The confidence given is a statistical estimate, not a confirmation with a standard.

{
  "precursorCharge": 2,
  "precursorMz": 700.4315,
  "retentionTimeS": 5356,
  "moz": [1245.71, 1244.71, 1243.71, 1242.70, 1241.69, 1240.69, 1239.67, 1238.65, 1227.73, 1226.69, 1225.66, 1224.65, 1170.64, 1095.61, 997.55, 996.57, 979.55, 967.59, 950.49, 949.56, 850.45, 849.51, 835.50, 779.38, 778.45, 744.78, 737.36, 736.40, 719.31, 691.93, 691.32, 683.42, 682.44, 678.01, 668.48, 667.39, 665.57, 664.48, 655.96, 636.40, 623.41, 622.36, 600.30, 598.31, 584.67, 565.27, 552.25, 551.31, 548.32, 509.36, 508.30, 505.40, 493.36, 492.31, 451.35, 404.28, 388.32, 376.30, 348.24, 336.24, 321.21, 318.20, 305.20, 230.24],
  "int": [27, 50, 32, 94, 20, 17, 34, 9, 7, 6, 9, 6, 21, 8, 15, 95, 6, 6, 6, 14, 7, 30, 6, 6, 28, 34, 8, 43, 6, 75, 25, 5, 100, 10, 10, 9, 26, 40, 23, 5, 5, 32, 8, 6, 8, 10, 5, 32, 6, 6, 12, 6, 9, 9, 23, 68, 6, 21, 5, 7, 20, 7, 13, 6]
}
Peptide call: [TMTpro]-VFLNGNK[TMTpro] (confidence 99%)
Calculated monoisotopic mass: 1398.8480 Da
Mass error: +0.3 ppm
Explained intensity: 41%
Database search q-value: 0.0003
Taxon: Homo sapiens
Neutral mass: 1398.848 Da
Order taken from the database: none
Interpreted peaks: 451.35 = y1 +K[TMTpro]; 565.27 = y2 +N; 622.36 = y3 +G; 736.40 = y4 +N; 849.51 = y5 +L; 996.57 = y6 +F; 404.28 = b1 +[TMTpro]-V; 551.31 = b2 +F; 664.48 = b3 +L; 778.45 = b4 +N; 835.50 = b5 +G; 949.56 = b6 +N; 548.32 = y2-NH3; 719.31 = y4-NH3; 979.55 = y6-NH3; 376.30 = a1; 636.40 = a3; 691.32 = precursor-H2O++; 552.25 = b2 13C; 623.41 = y3 13C; 737.36 = y4 13C; 779.38 = b4 13C; 850.45 = y5 13C; 950.49 = b6 13C; 997.55 = y6 13C

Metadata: Sample from Homo sapiens. The sample: strain: HEK293; material: streptavidin pulldown of cell lysate; extract: biotinylated proteins (BASU proximity labelling, streptavidin enrichment); mixed conditions: ZIKV sfRNA-BoxB or control RNA motif, Zika virus or mock infection. Digestion enzyme: trypsin. The mass spectrometer used was Q Exactive HF, with CID as the fragmentation method. The fragment scans are low resolution (about ±0.5 m/z).